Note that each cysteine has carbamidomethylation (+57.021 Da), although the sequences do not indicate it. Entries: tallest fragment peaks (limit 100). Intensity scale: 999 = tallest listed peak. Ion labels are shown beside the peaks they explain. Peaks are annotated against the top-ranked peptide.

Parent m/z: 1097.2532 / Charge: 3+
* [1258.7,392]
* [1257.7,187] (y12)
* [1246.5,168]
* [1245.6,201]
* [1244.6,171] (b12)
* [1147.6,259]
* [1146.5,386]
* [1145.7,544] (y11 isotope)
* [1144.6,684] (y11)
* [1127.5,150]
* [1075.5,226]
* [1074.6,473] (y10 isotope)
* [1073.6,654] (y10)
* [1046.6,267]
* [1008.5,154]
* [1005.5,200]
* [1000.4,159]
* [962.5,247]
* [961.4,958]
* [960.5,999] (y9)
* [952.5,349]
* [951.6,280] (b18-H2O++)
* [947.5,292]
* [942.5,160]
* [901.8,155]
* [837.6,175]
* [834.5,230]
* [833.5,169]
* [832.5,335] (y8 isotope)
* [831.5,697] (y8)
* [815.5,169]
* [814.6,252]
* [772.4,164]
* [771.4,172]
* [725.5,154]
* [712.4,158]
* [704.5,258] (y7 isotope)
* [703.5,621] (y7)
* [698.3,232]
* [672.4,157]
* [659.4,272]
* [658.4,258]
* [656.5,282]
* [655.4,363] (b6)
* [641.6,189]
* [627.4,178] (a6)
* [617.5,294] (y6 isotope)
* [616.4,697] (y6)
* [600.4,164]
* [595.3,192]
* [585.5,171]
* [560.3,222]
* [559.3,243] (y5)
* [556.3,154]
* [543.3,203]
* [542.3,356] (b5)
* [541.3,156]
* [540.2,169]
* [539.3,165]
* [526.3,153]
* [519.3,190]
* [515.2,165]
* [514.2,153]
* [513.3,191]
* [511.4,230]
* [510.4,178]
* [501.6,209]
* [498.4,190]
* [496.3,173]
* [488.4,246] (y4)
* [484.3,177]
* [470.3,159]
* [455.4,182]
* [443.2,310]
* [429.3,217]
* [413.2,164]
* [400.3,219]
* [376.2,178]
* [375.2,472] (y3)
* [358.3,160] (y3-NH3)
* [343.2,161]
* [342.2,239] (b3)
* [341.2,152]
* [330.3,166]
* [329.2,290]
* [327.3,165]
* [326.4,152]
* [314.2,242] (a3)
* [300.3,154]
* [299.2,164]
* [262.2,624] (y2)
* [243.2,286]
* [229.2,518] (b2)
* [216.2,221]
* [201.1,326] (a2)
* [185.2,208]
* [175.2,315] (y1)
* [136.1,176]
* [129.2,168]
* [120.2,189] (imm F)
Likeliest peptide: VEIEAIVNHPAAPDFTNTLLALEQSGALLSR - 99%
Modifications: none | Monoisotopic mass: 3288.7354 Da | Share of listed intensity explained: 43% | Bonds covered: 17 of 30 | Measured neutral mass: 3288.738 Da

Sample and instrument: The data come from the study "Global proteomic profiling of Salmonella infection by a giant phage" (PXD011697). The sample was taken from Salmonella phage SPN3US. Cells pelleted, boiled in SDS buffer, separated on 12% SDS-PAGE, each lane cut into six slices, reduced (TCEP), alkylated (iodoacetamide), trypsin digested in gel; HPLC-ESI-MS/MS on Orbitrap Fusion Lumos. Sample conditions: material: cells; medium: M9CA medium with glucose. The peptides result from digestion with trypsin. Data were collected on Orbitrap Fusion Lumos. Low-resolution MS/MS; allow 0.5 m/z on fragment masses.